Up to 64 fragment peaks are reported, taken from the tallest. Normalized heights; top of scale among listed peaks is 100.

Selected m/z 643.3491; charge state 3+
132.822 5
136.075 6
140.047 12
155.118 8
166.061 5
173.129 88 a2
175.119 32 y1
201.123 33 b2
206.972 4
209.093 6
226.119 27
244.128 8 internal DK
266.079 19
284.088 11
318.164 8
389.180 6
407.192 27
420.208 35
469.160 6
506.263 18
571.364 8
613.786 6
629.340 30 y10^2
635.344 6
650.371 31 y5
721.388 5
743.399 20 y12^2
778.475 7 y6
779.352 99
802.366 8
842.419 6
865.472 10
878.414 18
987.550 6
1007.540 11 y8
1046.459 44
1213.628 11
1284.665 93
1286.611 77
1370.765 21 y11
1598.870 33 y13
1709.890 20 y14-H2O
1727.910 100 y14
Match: TVELDIHLNDKPIQHR (very strong)
Molecular formula: C84H138N26O26; Precursor error: -1.1 ppm; Bonds covered: 9 of 15; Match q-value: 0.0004; Source protein: Gelsolin-like domain-containing protein (NEMVEDRAFT_v1g158484, A7RGV0); Position in protein: 113-128; Observed mass: 1927.025 Da; Order not shown by the fragments: T1-V2, H7-L8, N9-D10, P12-H15

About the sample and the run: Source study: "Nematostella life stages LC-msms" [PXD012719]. This sample is of Nematostella vectensis origin. Peptides were produced with trypsin as the protease. The mass spectrometer was Q Exactive. The software merged each recognised isotope cluster into one peak at charge 1.